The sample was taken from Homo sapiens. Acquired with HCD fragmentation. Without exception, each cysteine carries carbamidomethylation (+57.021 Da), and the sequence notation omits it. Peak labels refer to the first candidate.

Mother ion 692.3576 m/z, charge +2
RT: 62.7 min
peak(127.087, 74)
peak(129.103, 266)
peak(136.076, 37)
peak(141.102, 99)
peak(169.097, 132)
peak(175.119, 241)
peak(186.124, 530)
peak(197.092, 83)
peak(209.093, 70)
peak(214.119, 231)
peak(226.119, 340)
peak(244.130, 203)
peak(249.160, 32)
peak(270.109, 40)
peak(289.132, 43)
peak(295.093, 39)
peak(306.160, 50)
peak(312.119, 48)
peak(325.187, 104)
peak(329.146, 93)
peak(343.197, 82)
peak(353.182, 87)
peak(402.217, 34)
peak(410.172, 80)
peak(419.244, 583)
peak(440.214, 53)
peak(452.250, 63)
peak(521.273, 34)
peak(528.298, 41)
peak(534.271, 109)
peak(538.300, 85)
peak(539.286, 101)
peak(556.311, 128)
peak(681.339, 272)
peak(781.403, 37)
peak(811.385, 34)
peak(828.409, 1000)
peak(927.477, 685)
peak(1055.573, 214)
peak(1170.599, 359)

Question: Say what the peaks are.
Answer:
175.12: y1 +R
306.16: y2 +M
419.24: y3 +L
534.27: y4 +D
681.34: y5 +F
828.41: y6 +F
927.48: y7 +V
1055.57: y8 +K
1170.60: y9 +D
214.12: b2 +NV
329.15: b3 +D
556.31: b5 +KV
289.13: y2-NH3
402.22: y3-NH3
811.39: y6-NH3
197.09: b2-NH3
312.12: b3-NH3
440.21: b4-NH3
538.30: b5-H2O
539.29: b5-NH3
186.12: a2
244.13: internal-DK
343.20: internal-VDK
410.17: internal-FFD

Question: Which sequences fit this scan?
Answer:
* NVDKVFFDLMR [confident]